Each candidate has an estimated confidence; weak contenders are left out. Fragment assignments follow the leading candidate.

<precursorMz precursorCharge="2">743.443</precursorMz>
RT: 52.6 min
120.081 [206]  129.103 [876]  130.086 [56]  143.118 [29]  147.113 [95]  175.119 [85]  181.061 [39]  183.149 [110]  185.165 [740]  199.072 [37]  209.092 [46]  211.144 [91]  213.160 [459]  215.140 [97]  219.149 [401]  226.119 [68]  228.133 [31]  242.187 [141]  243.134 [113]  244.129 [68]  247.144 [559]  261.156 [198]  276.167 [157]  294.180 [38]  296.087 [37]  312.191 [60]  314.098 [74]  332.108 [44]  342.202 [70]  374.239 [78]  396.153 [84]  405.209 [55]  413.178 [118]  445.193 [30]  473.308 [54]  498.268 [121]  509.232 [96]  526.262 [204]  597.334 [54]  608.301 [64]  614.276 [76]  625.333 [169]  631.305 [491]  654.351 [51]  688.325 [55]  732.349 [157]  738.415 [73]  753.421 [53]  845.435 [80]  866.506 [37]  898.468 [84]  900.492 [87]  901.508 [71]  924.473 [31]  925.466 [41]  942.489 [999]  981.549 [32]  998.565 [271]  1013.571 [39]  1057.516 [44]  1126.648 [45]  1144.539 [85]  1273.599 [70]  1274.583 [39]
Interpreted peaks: y1 +K (147.11); y2 +N (261.16); y3 +I (374.24); y4 +V (473.31); y9 (901.51); y10 +P (998.57); y11 +K (1126.65); b2 +VF (247.14); b9 (900.49); b10 +I (1013.57); y1-18 (129.10); y1-17 (130.09); y2-17 (244.13); a2 (219.15); int PGSGN (413.18); int PGSGNI (526.26); imm F (120.08)
Matches:
1. VFIKPGSGNIVINK | 99%
Theoretical neutral mass: 1484.8715 Da
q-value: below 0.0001
Organism: Proteus mirabilis
Measured neutral mass: 1484.871 Da
Order not shown by the fragments: V1-F2, G6-N9
Likely also present: VLESDPLTPEETR [z=2] - y1 (175.12); b2 (213.16); y2 (276.17); b3 (342.20); y3 (405.21); y5 (631.31); y6 (732.35); y7 (845.44); y8 (942.49); y9 (1057.52)

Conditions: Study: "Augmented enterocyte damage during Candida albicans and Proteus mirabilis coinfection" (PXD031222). The study covers Candida albicans and Proteus mirabilis HI4320. The sample: strain: HI4320; medium: KBM cell culture medium; treatment: none (unconditioned medium); time: 5 h. Enzymatic digestion was performed using trypsin. The experiment used Q Exactive HF as its mass spectrometer.